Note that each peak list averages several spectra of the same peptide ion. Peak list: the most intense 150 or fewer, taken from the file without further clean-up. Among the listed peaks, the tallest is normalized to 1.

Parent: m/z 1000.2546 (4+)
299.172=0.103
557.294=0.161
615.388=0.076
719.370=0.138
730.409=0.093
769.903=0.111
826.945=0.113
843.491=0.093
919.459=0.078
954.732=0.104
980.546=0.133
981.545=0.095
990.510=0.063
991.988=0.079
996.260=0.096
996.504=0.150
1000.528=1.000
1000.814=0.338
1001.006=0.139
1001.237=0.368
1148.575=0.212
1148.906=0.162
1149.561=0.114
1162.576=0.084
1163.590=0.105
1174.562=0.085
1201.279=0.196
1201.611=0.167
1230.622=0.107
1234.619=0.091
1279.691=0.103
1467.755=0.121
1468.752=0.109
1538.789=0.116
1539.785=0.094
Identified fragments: 615.388 (y5) | 730.409 (y6) | 843.491 (y7) | 980.546 (y8) | 1279.691 (y11) | 1467.755 (y13) | 1538.789 (y14) | 769.903 (y14^2) | 1162.576 (y21^2) | 557.294 (b5) | 1230.622 (b21^2) | 981.545 (y8 13C) | 1468.752 (y13 13C) | 1539.785 (y14 13C)
What it could be:
#1 LAKEDPSFRVWTDEESNQTIIAGMGELHLDIIVDR (confidence 90%)
Formula: C175H277N47O58S | Matched intensity: 28% | Bond coverage: 9 of 34 | Source protein: Elongation factor G (fusA, P0A6M8) | Species: Escherichia coli

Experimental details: Species of origin: Escherichia coli. Fragmentation used: HCD.